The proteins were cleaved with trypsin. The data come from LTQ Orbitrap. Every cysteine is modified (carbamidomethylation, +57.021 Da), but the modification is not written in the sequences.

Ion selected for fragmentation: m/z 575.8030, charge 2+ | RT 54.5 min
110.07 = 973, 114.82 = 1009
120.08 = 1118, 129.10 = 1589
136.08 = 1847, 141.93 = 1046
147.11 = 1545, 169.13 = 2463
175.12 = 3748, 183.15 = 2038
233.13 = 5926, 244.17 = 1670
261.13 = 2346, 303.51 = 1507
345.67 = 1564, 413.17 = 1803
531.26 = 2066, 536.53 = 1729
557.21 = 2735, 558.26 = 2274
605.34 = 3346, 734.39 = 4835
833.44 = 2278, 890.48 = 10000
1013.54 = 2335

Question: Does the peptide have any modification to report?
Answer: Yes, the peptide is modified: oxidation on M1.

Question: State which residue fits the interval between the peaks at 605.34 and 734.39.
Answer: The two peaks differ by 129.05; this matches glutamate (E), residue mass 129.04.

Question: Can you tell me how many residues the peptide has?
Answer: Residue count: 10.

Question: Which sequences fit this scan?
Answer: M[Oxidation]LGVEMISVR (99%)

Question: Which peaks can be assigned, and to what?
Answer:
y8 890.48
a2 233.13
y6 734.39
y1 175.12
y5 605.34
b2 261.13

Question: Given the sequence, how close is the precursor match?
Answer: The error is +2.5 ppm, given a calculated m/z of 575.8016.

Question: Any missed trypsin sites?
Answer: No missed sites.

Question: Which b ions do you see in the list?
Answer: b2.

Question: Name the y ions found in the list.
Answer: y1, y5, y6 and y8.